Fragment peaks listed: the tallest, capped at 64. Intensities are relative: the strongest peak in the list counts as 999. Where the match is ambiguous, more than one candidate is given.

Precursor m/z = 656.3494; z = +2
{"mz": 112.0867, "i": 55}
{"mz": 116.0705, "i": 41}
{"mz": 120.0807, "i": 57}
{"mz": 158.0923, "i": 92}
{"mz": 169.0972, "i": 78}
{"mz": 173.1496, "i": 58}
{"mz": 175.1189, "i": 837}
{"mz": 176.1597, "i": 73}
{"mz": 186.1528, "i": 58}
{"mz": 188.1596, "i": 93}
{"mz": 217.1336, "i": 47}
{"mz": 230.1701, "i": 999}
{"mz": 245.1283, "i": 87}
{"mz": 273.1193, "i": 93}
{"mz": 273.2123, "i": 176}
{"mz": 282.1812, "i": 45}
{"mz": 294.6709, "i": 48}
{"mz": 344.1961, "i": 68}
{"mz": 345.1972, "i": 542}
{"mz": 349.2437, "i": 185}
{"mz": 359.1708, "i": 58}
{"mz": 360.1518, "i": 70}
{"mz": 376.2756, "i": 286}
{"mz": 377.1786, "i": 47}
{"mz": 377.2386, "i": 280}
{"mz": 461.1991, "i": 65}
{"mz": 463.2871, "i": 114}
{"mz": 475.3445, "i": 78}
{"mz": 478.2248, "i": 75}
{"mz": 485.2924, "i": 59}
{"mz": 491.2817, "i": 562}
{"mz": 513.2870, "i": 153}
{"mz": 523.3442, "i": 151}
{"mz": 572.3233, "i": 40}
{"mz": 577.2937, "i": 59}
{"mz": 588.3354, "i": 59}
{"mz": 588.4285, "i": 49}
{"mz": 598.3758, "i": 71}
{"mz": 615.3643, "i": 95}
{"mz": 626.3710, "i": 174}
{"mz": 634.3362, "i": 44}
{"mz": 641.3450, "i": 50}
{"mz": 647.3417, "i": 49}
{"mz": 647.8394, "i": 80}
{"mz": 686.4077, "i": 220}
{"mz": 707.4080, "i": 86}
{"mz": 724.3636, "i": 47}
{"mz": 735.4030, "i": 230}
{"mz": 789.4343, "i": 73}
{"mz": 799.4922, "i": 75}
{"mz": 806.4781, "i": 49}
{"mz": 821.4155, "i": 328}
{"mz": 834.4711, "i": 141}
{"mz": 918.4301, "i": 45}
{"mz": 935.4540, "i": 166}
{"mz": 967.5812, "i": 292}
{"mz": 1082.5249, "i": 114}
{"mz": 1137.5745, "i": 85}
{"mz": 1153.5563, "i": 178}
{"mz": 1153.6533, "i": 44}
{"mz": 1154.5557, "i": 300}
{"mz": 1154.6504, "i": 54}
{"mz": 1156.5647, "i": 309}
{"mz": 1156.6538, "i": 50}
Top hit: (+229.16)-FNPFVTSDR
Confidence: almost certain, 99%
Mods: a TMT 6/10/11-plex tag on the N-terminus | Elemental formula: C57[13C]4H91N14[15N]O17 | Monoisotopic mass: 1310.6822 Da | Cleavages seen: 7 of 8 | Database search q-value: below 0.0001 | Order not fixed by the main ion series: S7-D8
Peak identities:
{"mz": 112.0867, "i": 55} R-NH3 immonium
{"mz": 116.0705, "i": 41} unknown
{"mz": 120.0807, "i": 57} F immonium
{"mz": 158.0923, "i": 92} y1-NH3
{"mz": 169.0972, "i": 78} unknown
{"mz": 173.1496, "i": 58} unknown
{"mz": 175.1189, "i": 837} y1
{"mz": 176.1597, "i": 73} unknown
{"mz": 186.1528, "i": 58} unknown
{"mz": 188.1596, "i": 93} unknown
{"mz": 217.1336, "i": 47} int PF-CO
{"mz": 230.1701, "i": 999} intact tag
{"mz": 245.1283, "i": 87} int PF
{"mz": 273.1193, "i": 93} y2-NH3
{"mz": 273.2123, "i": 176} unknown
{"mz": 282.1812, "i": 45} unknown
{"mz": 294.6709, "i": 48} unknown
{"mz": 344.1961, "i": 68} int PFV
{"mz": 345.1972, "i": 542} unknown
{"mz": 349.2437, "i": 185} a1
{"mz": 359.1708, "i": 58} y3-H2O
{"mz": 360.1518, "i": 70} y3-NH3
{"mz": 376.2756, "i": 286} unknown
{"mz": 377.1786, "i": 47} y3
{"mz": 377.2386, "i": 280} b1
{"mz": 461.1991, "i": 65} y4-NH3
{"mz": 463.2871, "i": 114} a2
{"mz": 475.3445, "i": 78} unknown
{"mz": 478.2248, "i": 75} y4
{"mz": 485.2924, "i": 59} unknown
{"mz": 491.2817, "i": 562} b2
{"mz": 513.2870, "i": 153} unknown
{"mz": 523.3442, "i": 151} unknown
{"mz": 572.3233, "i": 40} unknown
{"mz": 577.2937, "i": 59} y5
{"mz": 588.3354, "i": 59} b3
{"mz": 588.4285, "i": 49} unknown
{"mz": 598.3758, "i": 71} unknown
{"mz": 615.3643, "i": 95} unknown
{"mz": 626.3710, "i": 174} unknown
{"mz": 634.3362, "i": 44} unknown
{"mz": 641.3450, "i": 50} unknown
{"mz": 647.3417, "i": 49} precursor-H2O++
{"mz": 647.8394, "i": 80} precursor-NH3++
{"mz": 686.4077, "i": 220} unknown
{"mz": 707.4080, "i": 86} a4
{"mz": 724.3636, "i": 47} y6
{"mz": 735.4030, "i": 230} b4
{"mz": 789.4343, "i": 73} unknown
{"mz": 799.4922, "i": 75} unknown
{"mz": 806.4781, "i": 49} a5
{"mz": 821.4155, "i": 328} y7
{"mz": 834.4711, "i": 141} b5
{"mz": 918.4301, "i": 45} y8-NH3
{"mz": 935.4540, "i": 166} y8
{"mz": 967.5812, "i": 292} unknown
{"mz": 1082.5249, "i": 114} unknown
{"mz": 1137.5745, "i": 85} b8
{"mz": 1153.5563, "i": 178} unknown
{"mz": 1153.6533, "i": 44} unknown
{"mz": 1154.5557, "i": 300} unknown
{"mz": 1154.6504, "i": 54} unknown
{"mz": 1156.5647, "i": 309} unknown
{"mz": 1156.6538, "i": 50} unknown

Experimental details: The origin of the sample is Rattus norvegicus. The sample was digested using trypsin. Measured on LTQ Orbitrap Elite.